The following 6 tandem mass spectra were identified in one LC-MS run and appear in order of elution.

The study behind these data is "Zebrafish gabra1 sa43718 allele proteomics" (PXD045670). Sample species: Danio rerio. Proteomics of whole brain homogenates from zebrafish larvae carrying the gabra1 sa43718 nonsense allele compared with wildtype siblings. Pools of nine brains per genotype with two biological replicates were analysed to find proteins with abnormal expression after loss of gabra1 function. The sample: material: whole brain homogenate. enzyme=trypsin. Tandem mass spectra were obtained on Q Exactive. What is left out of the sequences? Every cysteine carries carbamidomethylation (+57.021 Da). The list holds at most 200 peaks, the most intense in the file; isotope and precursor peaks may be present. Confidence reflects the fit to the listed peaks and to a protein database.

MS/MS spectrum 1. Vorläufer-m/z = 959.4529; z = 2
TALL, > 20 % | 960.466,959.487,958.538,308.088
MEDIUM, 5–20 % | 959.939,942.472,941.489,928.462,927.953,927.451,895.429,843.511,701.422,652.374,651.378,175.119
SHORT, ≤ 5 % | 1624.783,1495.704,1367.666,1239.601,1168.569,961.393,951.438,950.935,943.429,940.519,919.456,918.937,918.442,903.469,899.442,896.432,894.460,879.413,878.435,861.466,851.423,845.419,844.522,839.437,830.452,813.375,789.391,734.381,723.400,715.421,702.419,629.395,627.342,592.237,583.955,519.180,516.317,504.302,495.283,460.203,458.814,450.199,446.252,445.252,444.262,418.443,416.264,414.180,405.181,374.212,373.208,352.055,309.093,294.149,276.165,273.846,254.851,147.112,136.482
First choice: VLEREPDNSQAQQEM(ox)K [probable, 90%]
Peak annotations: {"147.112": "y1", "294.149": "y2", "405.181": "y3-18", "627.342": "b5", "839.437": "b7", "927.451": "precursor-64^2", "927.953": "precursor-64^2 isotope", "928.462": "precursor-64^2 2nd isotope", "950.935": "precursor-17^2", "951.438": "precursor-17^2 isotope", "1168.569": "b10", "1239.601": "b11", "1367.666": "b12", "1495.704": "b13", "1624.783": "b14"}

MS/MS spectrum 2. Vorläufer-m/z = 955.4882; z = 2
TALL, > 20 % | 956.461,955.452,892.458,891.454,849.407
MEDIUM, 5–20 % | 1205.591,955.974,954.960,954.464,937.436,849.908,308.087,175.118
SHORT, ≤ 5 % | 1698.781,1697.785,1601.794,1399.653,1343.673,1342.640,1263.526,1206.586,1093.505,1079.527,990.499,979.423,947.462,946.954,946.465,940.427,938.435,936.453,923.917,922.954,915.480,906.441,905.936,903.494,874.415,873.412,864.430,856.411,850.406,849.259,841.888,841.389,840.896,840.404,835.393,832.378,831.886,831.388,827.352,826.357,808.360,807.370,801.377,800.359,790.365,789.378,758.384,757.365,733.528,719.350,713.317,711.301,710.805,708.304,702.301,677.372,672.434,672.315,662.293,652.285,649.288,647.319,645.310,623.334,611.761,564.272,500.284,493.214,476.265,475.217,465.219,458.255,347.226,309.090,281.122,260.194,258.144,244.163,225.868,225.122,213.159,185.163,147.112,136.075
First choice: VLPSNGHSQVTANEESLK [secure, 99%]
Peak annotations: {"147.112": "y1", "185.163": "a2", "213.159": "b2", "260.194": "y2", "347.226": "y3", "458.255": "y4-18", "476.265": "y4", "493.214": "int. PSNGH", "719.350": "y6", "757.365": "y14^2", "840.404": "y16-18^2", "849.407": "y16^2", "849.908": "y16^2 isotope", "850.406": "y16^2 2nd isotope", "873.412": "b17-18^2", "874.415": "y8-17", "891.454": "y8", "892.458": "y8 isotope", "905.936": "y17^2", "906.441": "y17^2 isotope", "946.465": "precursor-18^2", "946.954": "precursor-17^2", "947.462": "precursor-17^2 isotope", "990.499": "y9", "1205.591": "y11", "1206.586": "y11 isotope", "1342.640": "y12", "1399.653": "y13", "1697.785": "y16", "1698.781": "y16 isotope"}

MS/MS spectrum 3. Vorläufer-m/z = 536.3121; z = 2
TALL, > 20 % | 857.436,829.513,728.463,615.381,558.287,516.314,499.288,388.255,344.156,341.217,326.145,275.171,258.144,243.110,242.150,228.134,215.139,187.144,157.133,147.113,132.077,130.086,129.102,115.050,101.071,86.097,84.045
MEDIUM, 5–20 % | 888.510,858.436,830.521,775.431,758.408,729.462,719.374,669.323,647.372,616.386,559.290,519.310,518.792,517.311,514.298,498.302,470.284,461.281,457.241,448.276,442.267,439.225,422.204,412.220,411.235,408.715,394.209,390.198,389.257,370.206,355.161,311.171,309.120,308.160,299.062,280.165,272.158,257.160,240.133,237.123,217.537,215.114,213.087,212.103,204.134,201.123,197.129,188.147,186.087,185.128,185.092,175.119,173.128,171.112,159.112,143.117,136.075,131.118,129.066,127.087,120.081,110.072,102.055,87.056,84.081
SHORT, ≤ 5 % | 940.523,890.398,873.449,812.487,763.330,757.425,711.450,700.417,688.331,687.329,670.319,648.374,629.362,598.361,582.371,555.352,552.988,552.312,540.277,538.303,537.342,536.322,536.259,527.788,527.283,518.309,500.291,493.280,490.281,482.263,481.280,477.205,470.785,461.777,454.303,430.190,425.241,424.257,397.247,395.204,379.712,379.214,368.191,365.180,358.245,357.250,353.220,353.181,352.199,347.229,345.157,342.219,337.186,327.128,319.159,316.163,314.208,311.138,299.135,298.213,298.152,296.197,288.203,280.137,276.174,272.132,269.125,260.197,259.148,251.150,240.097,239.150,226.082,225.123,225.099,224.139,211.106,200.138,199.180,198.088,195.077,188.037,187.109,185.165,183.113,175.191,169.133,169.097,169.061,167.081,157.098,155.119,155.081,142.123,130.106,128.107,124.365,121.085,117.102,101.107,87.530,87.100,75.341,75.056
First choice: GGQTIVQLQK [secure, 99%]
Peak annotations: {"84.045": "imm. Q-17", "84.081": "imm. K-17", "86.097": "imm. L/I", "87.056": "a2", "87.100": "imm. L/I isotope", "101.071": "imm. Q", "101.107": "imm. K", "115.050": "b2", "129.102": "y1-18", "130.086": "y1-17", "130.106": "y1-18 isotope", "147.113": "y1", "215.114": "a3", "225.099": "b3-18", "226.082": "b3-17", "243.110": "b3", "257.160": "y2-18", "258.144": "y2-17", "259.148": "y2-17 isotope", "275.171": "y2", "276.174": "y2 isotope", "296.197": "int. TIV-18", "314.208": "int. TIV", "316.163": "a4", "326.145": "b4-18", "327.128": "b4-17", "341.217": "int. IVQ", "342.219": "int. IVQ isotope", "344.156": "b4", "345.157": "b4 isotope", "370.206": "int. QLQ", "388.255": "y3", "389.257": "y3 isotope", "439.225": "b5-18", "442.267": "int. QTIV", "454.303": "int. IVQL", "457.241": "b5", "470.284": "y8-18^2", "470.785": "y8-18^2 isotope", "498.302": "y4-18", "499.288": "y4-17", "500.291": "y4-17 isotope", "516.314": "y4", "538.303": "b6-18", "598.361": "y5-17", "615.381": "y5", "616.386": "y5 isotope", "728.463": "y6", "729.462": "y6 isotope", "812.487": "y7-17", "829.513": "y7", "830.521": "y7 isotope"}
Apparently also in the isolation window: TIGIEPAADGK/2 at m/z 536.29, with y2 204.134, b2 215.139, b3 272.158, y3 319.159, y4 390.198, y6 558.287, y7 687.329, y9 857.436

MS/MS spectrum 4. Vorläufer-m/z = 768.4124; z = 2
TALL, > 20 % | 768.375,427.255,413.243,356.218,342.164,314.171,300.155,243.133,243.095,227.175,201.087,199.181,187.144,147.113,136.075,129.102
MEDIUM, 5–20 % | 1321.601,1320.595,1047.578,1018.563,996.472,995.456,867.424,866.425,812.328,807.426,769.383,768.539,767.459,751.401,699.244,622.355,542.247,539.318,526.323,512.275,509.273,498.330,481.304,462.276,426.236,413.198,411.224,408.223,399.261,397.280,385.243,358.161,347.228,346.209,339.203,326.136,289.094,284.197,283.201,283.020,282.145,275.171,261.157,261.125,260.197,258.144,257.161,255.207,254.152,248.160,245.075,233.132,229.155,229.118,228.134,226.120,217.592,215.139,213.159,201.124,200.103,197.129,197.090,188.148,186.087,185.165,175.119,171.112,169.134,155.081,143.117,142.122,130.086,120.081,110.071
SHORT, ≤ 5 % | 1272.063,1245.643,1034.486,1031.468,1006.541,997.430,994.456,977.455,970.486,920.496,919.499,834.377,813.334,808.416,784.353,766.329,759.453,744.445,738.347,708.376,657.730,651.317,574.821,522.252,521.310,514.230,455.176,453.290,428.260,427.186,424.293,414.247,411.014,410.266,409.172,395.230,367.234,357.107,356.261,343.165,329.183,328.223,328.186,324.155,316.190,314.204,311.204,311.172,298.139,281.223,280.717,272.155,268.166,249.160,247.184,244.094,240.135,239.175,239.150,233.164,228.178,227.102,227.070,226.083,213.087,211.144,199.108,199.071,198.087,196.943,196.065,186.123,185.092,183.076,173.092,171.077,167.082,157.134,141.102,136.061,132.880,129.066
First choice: LLGSM(ox)VCLEGIVTK [probable, 90%]
Peak annotations: {"129.102": "y1-18", "130.086": "y1-17", "147.113": "y1", "199.181": "a2", "227.175": "b2", "228.178": "b2 isotope", "248.160": "y2", "284.197": "b3", "347.228": "y3", "759.453": "y7", "919.499": "y8", "920.496": "y8 isotope", "1018.563": "y9", "1245.643": "y12-64"}

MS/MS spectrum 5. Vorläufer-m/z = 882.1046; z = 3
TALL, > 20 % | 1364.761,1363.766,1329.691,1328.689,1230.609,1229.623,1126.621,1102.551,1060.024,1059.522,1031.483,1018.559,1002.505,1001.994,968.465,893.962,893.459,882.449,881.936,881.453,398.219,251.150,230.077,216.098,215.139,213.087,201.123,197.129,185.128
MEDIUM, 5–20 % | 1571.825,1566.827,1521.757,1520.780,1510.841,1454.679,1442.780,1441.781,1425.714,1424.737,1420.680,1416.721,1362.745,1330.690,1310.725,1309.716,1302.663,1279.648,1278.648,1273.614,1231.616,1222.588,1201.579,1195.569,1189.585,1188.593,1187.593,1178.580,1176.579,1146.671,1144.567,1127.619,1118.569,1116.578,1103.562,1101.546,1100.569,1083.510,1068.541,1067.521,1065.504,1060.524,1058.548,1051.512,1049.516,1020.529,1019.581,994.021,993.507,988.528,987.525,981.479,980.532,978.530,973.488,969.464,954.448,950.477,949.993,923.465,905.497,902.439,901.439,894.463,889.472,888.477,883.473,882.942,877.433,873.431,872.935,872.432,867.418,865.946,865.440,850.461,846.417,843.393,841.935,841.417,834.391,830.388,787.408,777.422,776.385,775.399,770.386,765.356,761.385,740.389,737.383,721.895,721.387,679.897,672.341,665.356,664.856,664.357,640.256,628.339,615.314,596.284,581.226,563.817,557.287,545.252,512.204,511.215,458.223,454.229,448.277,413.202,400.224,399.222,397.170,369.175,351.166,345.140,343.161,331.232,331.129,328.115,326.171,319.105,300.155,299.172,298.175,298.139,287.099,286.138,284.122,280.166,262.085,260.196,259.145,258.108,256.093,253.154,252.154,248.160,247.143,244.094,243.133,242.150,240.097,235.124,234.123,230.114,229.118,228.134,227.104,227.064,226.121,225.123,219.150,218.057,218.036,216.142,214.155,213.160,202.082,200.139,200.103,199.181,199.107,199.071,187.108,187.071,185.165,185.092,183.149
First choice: ALDNLDGTDYEQYKLQLSESLTK [secure, 99%]
Peak annotations: {"185.128": "b2", "248.160": "y2", "300.155": "b3", "397.170": "b4-17", "448.277": "y4", "664.357": "y6", "775.399": "y13-17^2", "777.422": "y7", "865.440": "y14^2", "865.946": "y14^2 isotope", "888.477": "y8-17", "905.497": "y8", "973.488": "y16^2", "993.507": "y17-17^2", "1001.994": "y17^2", "1018.559": "y9", "1059.522": "y18^2", "1060.024": "y18^2 isotope", "1060.524": "y18^2 2nd isotope", "1146.671": "y10", "1230.609": "y21^2", "1309.716": "y11", "1310.725": "y11 isotope", "1566.827": "y13"}
Apparently also in the isolation window: ELGDNESISQEIVGNAHIENYALK/3 at m/z 881.77, with b2 243.133, y2 260.196, y3 331.232, y6 737.383, y7 850.461, y8 987.525, y11 1229.623, y12 1328.689, y13 1441.781

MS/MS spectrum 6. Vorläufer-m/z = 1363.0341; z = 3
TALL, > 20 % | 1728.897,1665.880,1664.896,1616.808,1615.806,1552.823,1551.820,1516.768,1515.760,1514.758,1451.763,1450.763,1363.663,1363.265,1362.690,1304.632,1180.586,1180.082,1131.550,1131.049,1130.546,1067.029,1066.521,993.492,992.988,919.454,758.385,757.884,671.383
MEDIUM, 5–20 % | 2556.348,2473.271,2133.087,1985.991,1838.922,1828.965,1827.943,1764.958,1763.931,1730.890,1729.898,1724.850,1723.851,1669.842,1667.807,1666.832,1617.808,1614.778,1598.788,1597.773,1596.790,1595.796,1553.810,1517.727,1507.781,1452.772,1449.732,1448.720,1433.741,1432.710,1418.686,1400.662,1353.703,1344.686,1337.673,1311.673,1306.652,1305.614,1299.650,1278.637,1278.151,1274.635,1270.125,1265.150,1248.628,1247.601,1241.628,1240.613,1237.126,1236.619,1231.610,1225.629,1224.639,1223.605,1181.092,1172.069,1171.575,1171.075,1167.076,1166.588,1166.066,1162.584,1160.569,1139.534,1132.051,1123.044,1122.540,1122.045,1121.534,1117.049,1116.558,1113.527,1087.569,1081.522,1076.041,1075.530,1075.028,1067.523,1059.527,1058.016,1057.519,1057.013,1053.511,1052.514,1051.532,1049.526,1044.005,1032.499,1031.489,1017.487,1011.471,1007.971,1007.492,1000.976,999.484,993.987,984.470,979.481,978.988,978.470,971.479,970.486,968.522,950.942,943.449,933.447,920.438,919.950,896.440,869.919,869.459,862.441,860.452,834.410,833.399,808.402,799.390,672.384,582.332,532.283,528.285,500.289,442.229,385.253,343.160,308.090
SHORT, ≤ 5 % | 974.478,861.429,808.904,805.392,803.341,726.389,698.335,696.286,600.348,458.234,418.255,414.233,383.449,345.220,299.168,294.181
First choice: VFLGQSIDNLHSHFQNFFQVITPLGSQVM(ox)DATNPIR [probable, 90%]
Peak annotations: {"343.160": "int. IDN", "385.253": "y3", "528.285": "b5-17", "582.332": "y5-18", "600.348": "y5", "671.383": "y6", "672.384": "y6 isotope", "757.884": "y14^2", "758.385": "y14^2 isotope", "799.390": "y15-18^2", "808.402": "y15^2", "808.904": "y15^2 isotope", "860.452": "b8", "862.441": "b15^2", "919.454": "b16^2", "919.950": "b16^2 isotope", "933.447": "y8", "974.478": "b9", "984.470": "b17-17^2", "992.988": "b17^2", "993.492": "b17^2 isotope", "993.987": "b17^2 2nd isotope", "1032.499": "y9", "1057.519": "b18-18^2", "1058.016": "b18-18^2 isotope", "1066.521": "b18^2", "1067.029": "b18^2 isotope", "1067.523": "b18^2 2nd isotope", "1087.569": "b10", "1116.558": "y20-18^2", "1121.534": "b19-18^2", "1122.045": "b19-17^2", "1122.540": "b19-17^2 isotope", "1123.044": "b19-17^2 2nd isotope", "1130.546": "b19^2", "1131.049": "b19^2 isotope", "1131.550": "b19^2 2nd isotope", "1132.051": "b19^2 3rd isotope", "1160.569": "y10", "1171.075": "b20-18^2", "1171.575": "b20-18^2 isotope", "1172.069": "b20-18^2 2nd isotope", "1180.082": "b20^2", "1180.586": "b20^2 isotope", "1181.092": "b20^2 2nd isotope", "1224.639": "b11", "1236.619": "b21^2", "1237.126": "b21^2 isotope", "1247.601": "y11", "1278.151": "b22-18^2", "1278.637": "b22-17^2", "1304.632": "y12", "1311.673": "b12", "1353.703": "y13-64", "1400.662": "y13-17", "1448.720": "b13", "1449.732": "b13 isotope", "1450.763": "y14-64", "1451.763": "y14-64 isotope", "1452.772": "y14-64 2nd isotope", "1514.758": "y14", "1515.760": "y14 isotope", "1516.768": "y14 2nd isotope", "1595.796": "b14", "1596.790": "b14 isotope", "1597.773": "y15-18", "1598.788": "y15-17", "1615.806": "y15", "1616.808": "y15 isotope", "1617.808": "y15 2nd isotope", "1664.896": "y16-64", "1723.851": "b15", "1724.850": "b15 isotope", "1728.897": "y16", "1729.898": "y16 isotope", "1730.890": "y16 2nd isotope", "1827.943": "y17", "1985.991": "y35-17^2"}